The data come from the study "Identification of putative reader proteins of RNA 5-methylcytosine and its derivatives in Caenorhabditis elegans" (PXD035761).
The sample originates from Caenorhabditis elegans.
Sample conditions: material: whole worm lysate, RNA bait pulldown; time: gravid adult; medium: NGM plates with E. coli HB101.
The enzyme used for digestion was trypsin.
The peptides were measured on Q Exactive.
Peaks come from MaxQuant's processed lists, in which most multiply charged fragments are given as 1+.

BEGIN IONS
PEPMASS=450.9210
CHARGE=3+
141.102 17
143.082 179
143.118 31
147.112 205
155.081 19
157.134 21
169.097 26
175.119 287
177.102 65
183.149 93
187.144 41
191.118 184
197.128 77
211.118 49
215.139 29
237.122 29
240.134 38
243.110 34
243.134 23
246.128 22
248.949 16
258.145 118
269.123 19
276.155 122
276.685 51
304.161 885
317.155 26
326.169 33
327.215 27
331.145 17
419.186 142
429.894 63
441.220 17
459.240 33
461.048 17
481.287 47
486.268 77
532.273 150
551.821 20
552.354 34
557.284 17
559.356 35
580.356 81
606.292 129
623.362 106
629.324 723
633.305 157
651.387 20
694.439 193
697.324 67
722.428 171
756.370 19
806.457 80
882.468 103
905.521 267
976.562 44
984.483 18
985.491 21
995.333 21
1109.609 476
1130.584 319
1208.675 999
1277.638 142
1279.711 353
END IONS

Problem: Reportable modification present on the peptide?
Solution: No.

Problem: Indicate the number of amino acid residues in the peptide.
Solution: The peptide is 13 residues long.

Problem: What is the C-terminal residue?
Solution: Arginine, i.e. R.

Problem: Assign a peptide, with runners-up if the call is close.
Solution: {"AAVARPGVPLDER": "99%"}

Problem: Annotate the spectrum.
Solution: 143.082: b2+; 155.081: internal PG; 175.119: y1+; 197.128: internal VP; 304.161: y2+; 326.169: internal PLD; 327.215: internal VAR; 419.186: y3+; 532.273: y4+; 623.362: b7+; 629.324: y5+; 694.439: a8+; 722.428: b8+; 882.468: y8+; 1109.609: y10+; 1208.675: y11+; 1279.711: y12+

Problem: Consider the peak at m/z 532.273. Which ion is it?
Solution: Peak at m/z 532.273, assigned y4+: the last 4 residues (LDER), charge 1+.

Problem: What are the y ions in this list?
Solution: y1, y2, y3, y4, y5, y8, y10, y11 and y12.

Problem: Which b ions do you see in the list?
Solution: b2, b7 and b8.

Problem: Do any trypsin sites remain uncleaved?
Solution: Zero missed sites.